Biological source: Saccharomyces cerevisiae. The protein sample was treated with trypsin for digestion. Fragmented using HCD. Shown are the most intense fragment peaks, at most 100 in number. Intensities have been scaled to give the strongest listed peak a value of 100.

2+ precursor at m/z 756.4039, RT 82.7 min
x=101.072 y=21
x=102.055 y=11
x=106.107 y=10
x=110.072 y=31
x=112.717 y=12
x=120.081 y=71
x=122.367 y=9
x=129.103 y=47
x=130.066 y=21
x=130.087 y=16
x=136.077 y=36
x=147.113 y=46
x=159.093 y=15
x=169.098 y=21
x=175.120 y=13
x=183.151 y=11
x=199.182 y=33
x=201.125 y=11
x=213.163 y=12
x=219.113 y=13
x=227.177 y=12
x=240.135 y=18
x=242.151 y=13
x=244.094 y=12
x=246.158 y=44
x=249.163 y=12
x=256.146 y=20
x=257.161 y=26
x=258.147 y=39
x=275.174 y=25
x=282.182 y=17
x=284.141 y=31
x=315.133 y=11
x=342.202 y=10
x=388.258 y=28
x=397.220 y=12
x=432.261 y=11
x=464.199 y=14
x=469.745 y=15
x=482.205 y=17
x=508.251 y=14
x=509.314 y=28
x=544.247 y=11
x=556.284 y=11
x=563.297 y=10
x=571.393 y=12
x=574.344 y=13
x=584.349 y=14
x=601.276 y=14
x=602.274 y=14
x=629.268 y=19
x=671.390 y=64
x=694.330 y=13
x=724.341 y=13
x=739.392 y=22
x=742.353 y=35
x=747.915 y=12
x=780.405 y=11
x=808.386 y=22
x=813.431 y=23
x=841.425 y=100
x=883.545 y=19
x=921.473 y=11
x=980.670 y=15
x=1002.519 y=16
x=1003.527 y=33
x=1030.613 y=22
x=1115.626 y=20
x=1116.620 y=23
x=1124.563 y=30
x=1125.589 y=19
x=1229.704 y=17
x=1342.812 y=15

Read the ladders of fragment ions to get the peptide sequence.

The precursor at m/z 756.4039 with charge 2+ has a neutral mass of 1510.793 Da.

y series, C-terminal residue first, counted from water plus a proton (19.018):
y1 147.113: +128.095 = K
y2 275.174: +128.061 = Q
y3 388.258: +113.084 = L/I
y4 574.344: +186.086 = W
y5 671.390: +97.046 = P
y7 883.545: +212.155 = a gap, perhaps L/I + V
y8 1030.613: +147.068 = F
From: last y ion; to: whole peptide (MH+); difference: 481.19 = a gap (residues unknown)

With a proton (1.007) as the starting point, the b ladder from the N-terminus reads:
b(n) 244.094: +243.087 = a gap, perhaps D + Q, or E + N, or G + W
b(n) 482.205: +238.111 = a gap, perhaps H + T
b(n) 629.268: +147.063 = F
b(n) 742.353: +113.085 = L/I
b(n) 841.425: +99.072 = V
b(n) 1124.563: +283.138 = a gap, perhaps P + W
From the last b ion up to MH+ less water: 369.23 = a gap (residues unknown)

Sequence with mass gaps: [243.087][238.111]FLVPWLQK. L stands for leucine or isoleucine, which have the same mass.

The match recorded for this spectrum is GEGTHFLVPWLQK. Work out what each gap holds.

243.087: GEG, 243.086 by calculation
238.111: TH, 238.107 by calculation
Calculated mass 1510.793 Da; observed 1510.793 Da.

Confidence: high
Fragment ions: 147.113: y1, 275.174: y2, 388.258: y3, 574.344: y4, 671.390: y5, 883.545: y7, 1030.613: y8, 584.349: y9++, 244.094: b3, 482.205: b5, 629.268: b6, 315.133: b6++, 742.353: b7, 841.425: b8, 469.745: b9++, 1124.563: b10, 129.103: y1-H2O, 130.087: y1-NH3, 257.161: y2-H2O, 258.147: y2-NH3, 464.199: b5-H2O, 724.341: b7-H2O, 601.276: a6, 813.431: a8, 213.163: internal LV, 242.151: internal LQ, 256.146: internal PW-CO, 284.141: internal PW, 101.072: Q immonium, 102.055: E immonium, 110.072: H immonium, 120.081: F immonium, 159.093: W immonium